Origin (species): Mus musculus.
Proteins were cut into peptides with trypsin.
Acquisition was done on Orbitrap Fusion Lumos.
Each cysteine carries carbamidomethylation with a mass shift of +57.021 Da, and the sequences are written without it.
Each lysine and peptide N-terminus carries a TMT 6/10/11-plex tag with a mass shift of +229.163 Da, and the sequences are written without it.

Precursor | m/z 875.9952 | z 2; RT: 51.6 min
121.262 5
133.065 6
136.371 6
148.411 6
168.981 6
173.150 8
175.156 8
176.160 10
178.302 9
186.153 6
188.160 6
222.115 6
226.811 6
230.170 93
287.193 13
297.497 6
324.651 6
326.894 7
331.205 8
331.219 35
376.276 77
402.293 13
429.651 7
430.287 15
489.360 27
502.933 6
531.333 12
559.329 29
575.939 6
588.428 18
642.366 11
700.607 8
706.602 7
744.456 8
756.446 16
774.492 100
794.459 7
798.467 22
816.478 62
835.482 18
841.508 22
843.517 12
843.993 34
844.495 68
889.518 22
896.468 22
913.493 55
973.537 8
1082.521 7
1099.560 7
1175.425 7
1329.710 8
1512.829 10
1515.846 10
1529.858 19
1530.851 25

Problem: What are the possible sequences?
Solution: TVEM[Oxidation]RDGEVIK
Assignment confidence: 99%
Alternative assignments: -

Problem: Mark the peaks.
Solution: 376.276 = y1+ | 489.360 = y2+ | 588.428 = y3+ | 774.492 = y5+ | 889.518 = y6+ | 331.219 = b1+ | 430.287 = b2+ | 559.329 = b3+ | 642.366 = b4-CH4SO+ | 798.467 = b5-CH4SO+ | 913.493 = b6-CH4SO+ | 1099.560 = b8-CH4SO+ | 402.293 = a2+ | 531.333 = a3+ | 843.993 = prec-CH4SO++ | 230.170 = intact tag | 844.495 = prec-CH4SO++ isotope

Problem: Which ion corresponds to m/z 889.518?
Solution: The peak at m/z 889.518 belongs to y6+, i.e. the last 6 residues (DGEVIK), charge 1+.

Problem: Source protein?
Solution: Glial fibrillary acidic protein (Gfap, P03995), residues 409 to 419.